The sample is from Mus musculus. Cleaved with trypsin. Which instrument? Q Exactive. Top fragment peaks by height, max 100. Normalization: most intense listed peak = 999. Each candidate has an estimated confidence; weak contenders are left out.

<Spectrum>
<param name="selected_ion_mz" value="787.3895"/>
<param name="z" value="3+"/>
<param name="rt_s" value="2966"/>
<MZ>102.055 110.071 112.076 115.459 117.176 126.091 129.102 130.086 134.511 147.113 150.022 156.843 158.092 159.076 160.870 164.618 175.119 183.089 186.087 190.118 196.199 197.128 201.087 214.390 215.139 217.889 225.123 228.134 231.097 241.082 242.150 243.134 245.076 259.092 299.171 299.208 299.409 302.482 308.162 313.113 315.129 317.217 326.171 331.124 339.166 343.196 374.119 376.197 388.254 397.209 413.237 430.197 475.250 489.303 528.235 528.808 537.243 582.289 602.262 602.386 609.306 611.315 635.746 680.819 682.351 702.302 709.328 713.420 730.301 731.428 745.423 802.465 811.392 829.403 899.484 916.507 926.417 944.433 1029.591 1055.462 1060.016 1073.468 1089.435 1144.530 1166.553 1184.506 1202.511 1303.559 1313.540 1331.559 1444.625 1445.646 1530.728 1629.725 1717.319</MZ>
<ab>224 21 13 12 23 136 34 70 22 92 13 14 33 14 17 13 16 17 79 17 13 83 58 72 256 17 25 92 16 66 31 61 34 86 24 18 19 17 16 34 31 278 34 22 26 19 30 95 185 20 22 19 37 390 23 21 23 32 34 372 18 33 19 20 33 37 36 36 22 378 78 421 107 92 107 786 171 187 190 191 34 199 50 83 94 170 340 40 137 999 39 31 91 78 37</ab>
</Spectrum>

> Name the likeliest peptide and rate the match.
ELTERAEDEEEINAELTAK[+42.0106]K (prob. 90%)

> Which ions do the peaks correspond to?
y1 = 147.11, y2 = 317.22, y3 = 388.25, y4 = 489.30, y5 = 602.39, y6 = 731.43, y7 = 802.47, y8 = 916.51, y9 = 1029.59, b2 = 243.13, b7 = 829.40, b8 = 944.43, b9 = 1073.47, b9^2 = 537.24, b10 = 1202.51, b11 = 1331.56, b14 = 1629.73, y1-18 = 129.10, y1-17 = 130.09, y2-18 = 299.21, y6-18 = 713.42, y8-17 = 899.48, b2-18 = 225.12, b3-18 = 326.17, b5-18 = 611.32, b6-18 = 682.35, b7-18 = 811.39, b8-18 = 926.42, b9-18 = 1055.46, b9-18^2 = 528.24, b10-18 = 1184.51, b11-18 = 1313.54, a1 = 102.06, a2 = 215.14, a11 = 1303.56, NA-28 internal = 158.09, NA internal = 186.09, AE internal = 201.09, IN internal = 228.13, TE internal = 231.10, EE-18 internal = 241.08, AK[+42.0106] internal = 242.15, ED internal = 245.08, EE internal = 259.09, INA internal = 299.17, NAE internal = 315.13, TAK[+42.0106] internal = 343.20, EDE internal = 374.12, imm. K(ac)-17 = 126.09

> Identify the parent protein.
Myosin-4 (Myh4, Q5SX39), residues 925 to 944.

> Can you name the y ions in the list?
y1, y2, y3, y4, y5, y6, y7, y8 and y9.

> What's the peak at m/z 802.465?
m/z 802.465 is due to y7, that is, the last 7 residues (AELTAKK), charge 1+.